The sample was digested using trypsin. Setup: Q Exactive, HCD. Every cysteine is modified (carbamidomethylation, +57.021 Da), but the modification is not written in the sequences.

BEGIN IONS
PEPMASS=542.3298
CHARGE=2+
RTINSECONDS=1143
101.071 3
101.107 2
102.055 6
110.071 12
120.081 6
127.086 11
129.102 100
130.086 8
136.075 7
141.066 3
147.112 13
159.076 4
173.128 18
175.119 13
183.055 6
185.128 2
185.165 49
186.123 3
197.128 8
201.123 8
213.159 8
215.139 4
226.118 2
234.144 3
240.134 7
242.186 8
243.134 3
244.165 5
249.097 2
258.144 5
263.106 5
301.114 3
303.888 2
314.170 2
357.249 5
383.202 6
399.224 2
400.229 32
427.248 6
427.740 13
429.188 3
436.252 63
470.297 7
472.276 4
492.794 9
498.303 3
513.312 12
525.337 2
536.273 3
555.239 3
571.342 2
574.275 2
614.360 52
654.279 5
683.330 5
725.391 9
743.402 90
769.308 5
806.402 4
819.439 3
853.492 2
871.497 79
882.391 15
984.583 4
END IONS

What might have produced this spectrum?
VIKETLPGAR 99%

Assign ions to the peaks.
175.12 -> y1, 400.23 -> y4, 513.31 -> y5, 614.36 -> y6, 743.40 -> y7, 871.50 -> y8, 436.25 -> y8^2, 984.58 -> y9, 492.79 -> y9^2, 213.16 -> b2, 470.30 -> b4, 571.34 -> b5, 383.20 -> y4-NH3, 725.39 -> y7-H2O, 853.49 -> y8-H2O, 427.25 -> y8-H2O^2, 427.74 -> y8-NH3^2, 185.17 -> a2, 197.13 -> int(TL-H2O), 215.14 -> int(TL), 226.12 -> int(PGA), 240.13 -> int(KE-H2O), 242.19 -> int(IK), 258.14 -> int(KE), 472.28 -> int(IKET), 101.11 -> imm K, 102.06 -> imm E

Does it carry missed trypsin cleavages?
Missed cleavage count: 1; located after K3.

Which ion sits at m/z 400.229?
At m/z 400.229 the ion is y4, which denotes the last 4 residues (PGAR), charge 1+.